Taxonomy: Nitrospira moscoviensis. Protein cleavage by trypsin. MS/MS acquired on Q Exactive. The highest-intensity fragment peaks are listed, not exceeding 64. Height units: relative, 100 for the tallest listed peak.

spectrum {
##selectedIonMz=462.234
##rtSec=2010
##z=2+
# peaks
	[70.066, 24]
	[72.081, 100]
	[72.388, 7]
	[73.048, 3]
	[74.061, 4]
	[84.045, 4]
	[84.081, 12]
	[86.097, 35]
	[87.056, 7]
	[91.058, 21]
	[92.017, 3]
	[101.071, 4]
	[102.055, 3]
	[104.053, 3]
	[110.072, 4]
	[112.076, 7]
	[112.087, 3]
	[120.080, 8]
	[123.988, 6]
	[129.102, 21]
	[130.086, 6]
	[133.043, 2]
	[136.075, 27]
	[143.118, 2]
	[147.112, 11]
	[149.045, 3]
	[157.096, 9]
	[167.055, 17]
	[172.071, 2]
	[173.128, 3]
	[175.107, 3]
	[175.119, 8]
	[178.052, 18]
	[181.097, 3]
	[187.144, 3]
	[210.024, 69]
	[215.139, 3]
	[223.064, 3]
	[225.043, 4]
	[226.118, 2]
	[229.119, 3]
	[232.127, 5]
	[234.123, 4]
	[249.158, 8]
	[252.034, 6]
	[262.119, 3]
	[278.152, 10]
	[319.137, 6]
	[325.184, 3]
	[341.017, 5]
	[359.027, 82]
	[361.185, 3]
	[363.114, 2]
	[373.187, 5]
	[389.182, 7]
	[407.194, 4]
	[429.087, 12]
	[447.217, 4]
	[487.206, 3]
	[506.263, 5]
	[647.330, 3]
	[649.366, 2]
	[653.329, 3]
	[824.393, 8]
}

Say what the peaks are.
147.112 y1+ | 278.152 y2+ | 407.194 y3+ | 506.263 y4+ | 653.329 y5+ | 824.393 y7+ | 157.096 b2+ | 130.086 y1-NH3+ | 389.182 y3-H2O+ | 129.102 a2+ | 319.137 GNF internal | 361.185 NFV internal | 72.081 imm(V) | 84.045 imm(E-H2O) | 84.081 imm(K-NH3) | 87.056 imm(N) | 102.055 imm(E) | 104.053 imm(M) | 120.080 imm(F)

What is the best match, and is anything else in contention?
VGNFVEMK (almost certain)

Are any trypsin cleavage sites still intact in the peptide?
None were missed.

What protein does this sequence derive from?
Bifunctional protein GlmU (glmU, A0A0K2GFU2), residues 371 to 378.